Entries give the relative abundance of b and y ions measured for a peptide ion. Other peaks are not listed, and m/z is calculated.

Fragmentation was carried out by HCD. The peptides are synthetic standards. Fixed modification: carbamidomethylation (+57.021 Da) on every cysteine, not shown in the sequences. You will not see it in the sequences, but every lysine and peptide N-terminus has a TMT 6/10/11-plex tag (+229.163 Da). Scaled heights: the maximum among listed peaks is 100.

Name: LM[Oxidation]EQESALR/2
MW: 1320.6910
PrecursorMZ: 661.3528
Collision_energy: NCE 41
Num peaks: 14
175.119 100 y1
288.203 7 y2
343.254 39 b1
359.240 12 y3
446.272 47 y4
490.290 10 b2
575.315 8 y5
619.332 7 b3
703.373 25 y6
747.391 6 b4
832.416 18 y7
876.433 4 b5
963.465 4 b6
1034.503 4 b7

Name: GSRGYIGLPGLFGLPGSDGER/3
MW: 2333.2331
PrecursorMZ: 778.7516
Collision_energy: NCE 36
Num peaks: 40
175.119 19 y1
265.666 2 b3++
294.177 1 b4++
359.162 22 y7++
361.183 53 y3
375.708 2 b5++
415.704 1 y8++
432.250 3 b6++
460.761 18 b7++
476.210 2 y4
517.303 30 b8++
530.325 1 b3
563.242 3 y5
565.830 9 b9++
594.340 41 b10++
620.263 11 y6
650.882 40 b11++
717.316 100 y7
724.417 24 b12++
750.410 2 b5
752.927 62 b13++
809.469 23 b14++
830.400 8 y8
863.494 3 b6
886.506 1 b16++
887.422 41 y9
920.515 12 b7
987.536 10 b18++
1033.599 32 b8
1034.490 31 y10
1080.568 4 b20++
1147.574 6 y11
1187.673 10 b10
1204.596 13 y12
1300.757 7 b11
1301.648 25 y13
1447.826 1 b12
1471.754 1 y15
1504.847 6 b13
1617.931 4 b14

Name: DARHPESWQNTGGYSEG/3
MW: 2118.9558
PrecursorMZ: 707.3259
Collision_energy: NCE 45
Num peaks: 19
205.082 6 y2
286.671 21 b3++
292.114 13 y3
345.197 100 b1
355.201 27 b4++
403.727 8 b5++
416.234 18 b2
468.248 98 b6++
511.764 73 b7++
572.335 56 b3
604.804 50 b8++
668.833 65 b9++
709.394 19 b4
725.855 52 b10++
804.889 6 b12++
833.400 6 b13++
935.490 10 b6
1022.522 6 b7
1208.601 6 b8

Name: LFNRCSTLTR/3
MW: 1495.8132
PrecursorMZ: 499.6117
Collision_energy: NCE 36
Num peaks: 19
175.119 100 y1
276.167 16 y2
343.254 46 b1
369.184 2 y6++
380.737 26 b4++
389.251 23 y3
447.235 4 y7++
460.752 6 b5++
490.323 45 b2
504.256 15 y8++
554.792 49 b7++
577.330 55 y5
577.790 22 y9++
604.366 23 b3
611.334 41 b8++
661.858 37 b9++
737.361 48 y6
760.467 2 b4
1108.577 4 b7